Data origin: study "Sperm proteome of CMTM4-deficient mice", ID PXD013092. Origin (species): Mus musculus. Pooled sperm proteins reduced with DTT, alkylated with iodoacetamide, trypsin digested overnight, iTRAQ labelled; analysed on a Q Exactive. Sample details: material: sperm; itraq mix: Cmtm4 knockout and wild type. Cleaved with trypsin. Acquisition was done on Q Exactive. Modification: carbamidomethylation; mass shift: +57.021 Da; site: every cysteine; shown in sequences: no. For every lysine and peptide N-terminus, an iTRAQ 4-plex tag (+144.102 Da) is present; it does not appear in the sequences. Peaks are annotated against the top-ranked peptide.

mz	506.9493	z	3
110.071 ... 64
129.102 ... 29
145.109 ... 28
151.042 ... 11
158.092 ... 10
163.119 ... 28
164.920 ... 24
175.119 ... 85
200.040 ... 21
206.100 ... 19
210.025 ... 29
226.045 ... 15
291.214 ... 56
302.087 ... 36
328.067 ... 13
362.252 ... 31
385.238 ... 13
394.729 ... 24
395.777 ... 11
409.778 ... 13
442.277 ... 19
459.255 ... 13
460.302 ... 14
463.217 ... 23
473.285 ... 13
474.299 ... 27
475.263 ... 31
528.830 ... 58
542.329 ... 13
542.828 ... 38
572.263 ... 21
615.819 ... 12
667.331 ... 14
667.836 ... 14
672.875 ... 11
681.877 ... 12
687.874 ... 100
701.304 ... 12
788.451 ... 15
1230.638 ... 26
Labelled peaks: 110.071 = Imm-H, 145.109 = tag ion, 158.092 = y1-NH3, 175.119 = y1, 409.778 = b3²⁺, 474.299 = b4²⁺, 542.828 = b5²⁺, 572.263 = y4, 672.875 = b7²⁺, 701.304 = y5
Likeliest peptide: KKEEHMER
Certainty: 0.95
Modifications: only the fixed ones
Precursor error: -5.8 ppm
Source protein: Dynein regulatory complex subunit 4 (Gas8, Q60779)
Protein positions: 260-267
Organism: Mus musculus
Residues the ladder does not order: K1-E3, M6-E7